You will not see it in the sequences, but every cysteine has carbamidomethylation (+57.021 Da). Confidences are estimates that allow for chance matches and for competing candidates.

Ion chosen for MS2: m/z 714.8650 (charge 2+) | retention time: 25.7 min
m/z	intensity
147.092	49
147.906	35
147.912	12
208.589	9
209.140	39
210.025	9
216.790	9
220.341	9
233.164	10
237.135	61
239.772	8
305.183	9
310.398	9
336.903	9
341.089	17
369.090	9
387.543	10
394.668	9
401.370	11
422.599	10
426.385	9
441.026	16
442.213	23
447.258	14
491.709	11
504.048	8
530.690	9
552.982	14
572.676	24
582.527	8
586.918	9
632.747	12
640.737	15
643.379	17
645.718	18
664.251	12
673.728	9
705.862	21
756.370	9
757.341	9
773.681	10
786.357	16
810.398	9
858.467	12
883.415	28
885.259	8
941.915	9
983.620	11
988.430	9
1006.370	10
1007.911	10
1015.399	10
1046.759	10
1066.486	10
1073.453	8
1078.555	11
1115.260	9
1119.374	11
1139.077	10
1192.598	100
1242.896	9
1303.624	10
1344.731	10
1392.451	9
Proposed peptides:
- HVNGYSQPVAASAK (confidence 99%)
Mods: none
Precursor error: -0.2 ppm
Matched intensity: 37%
Bond coverage: 7 of 13
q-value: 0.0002
Source protein: Vitamin B12-dependent ribonucleotide reductase (nrdA, A0A916KLQ9)
Species: Dehalococcoides mccartyi
Order not shown by the fragments: H1-V2, G4-Y5, S6-Q7, S12-K14
Peak annotations: 209.140 -> a2, 237.135 -> b2, 305.183 -> y3, 442.213 -> b8^2, 447.258 -> y5, 643.379 -> y7, 705.862 -> p-H2O^2, 786.357 -> b7, 858.467 -> y9, 883.415 -> b8, 1078.555 -> y11, 1192.598 -> y12

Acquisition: The sample originates from Dehalococcoides mccartyi CBDB1. The study examines how the proteome and the lysine acetylome of the organohalide-respiring bacterium Dehalococcoides mccartyi strain CBDB1 change across growth phases when it grows on 1,2,3-trichlorobenzene. Triplicate cultures were harvested in exponential and stationary phase. A second experiment also covered the inoculum and a control culture without electron acceptor, alongside transcript quantification of reductive dehalogenase genes. Sample conditions: strain: CBDB1; material: cells; medium: carbonate-buffered synthetic medium with acetate, hydrogen and 1,2,3-trichlorobenzene. Digest: trypsin.